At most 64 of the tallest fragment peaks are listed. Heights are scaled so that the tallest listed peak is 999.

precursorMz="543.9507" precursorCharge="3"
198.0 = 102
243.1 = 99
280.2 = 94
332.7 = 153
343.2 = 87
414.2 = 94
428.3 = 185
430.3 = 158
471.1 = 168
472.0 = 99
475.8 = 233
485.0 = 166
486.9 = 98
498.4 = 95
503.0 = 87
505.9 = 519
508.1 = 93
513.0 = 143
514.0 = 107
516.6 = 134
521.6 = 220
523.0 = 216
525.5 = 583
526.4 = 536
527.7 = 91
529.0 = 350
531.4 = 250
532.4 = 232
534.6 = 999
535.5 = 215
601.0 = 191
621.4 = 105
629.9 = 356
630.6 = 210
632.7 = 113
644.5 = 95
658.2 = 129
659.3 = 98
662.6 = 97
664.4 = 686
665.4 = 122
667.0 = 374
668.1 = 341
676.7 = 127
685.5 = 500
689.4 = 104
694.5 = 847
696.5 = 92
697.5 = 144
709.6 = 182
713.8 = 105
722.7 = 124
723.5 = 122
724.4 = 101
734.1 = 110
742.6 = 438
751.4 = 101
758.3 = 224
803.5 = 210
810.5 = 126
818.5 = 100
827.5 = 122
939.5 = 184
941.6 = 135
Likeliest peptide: [Carbamidomethyl]-GKEGFINYPHSPVK
Match probability: 80%
Fragment matches:
y3 343.2
y4 430.3
y6 664.4
y7 827.5
y7++ 414.2
y8 941.6
y9++ 527.7
y11++ 629.9
y12++ 694.5
y13++ 758.3
y13+++ 505.9
b2 243.1
b6 689.4
b7 803.5
b10++ 601.0
b11++ 644.5
b13++ 742.6
y6 iso1 665.4

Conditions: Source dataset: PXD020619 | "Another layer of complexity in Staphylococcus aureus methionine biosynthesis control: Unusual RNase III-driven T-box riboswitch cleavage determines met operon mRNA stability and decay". The sample was prepared from Staphylococcus aureus subsp. aureus str. Newman. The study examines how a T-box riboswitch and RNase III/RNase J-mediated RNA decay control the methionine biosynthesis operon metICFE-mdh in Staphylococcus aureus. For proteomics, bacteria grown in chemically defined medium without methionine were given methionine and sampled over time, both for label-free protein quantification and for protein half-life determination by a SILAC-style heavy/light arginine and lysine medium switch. The digest was prepared with trypsin. For these spectra the fragmentation method was CID. Expect fragment mass errors of up to 0.5 m/z.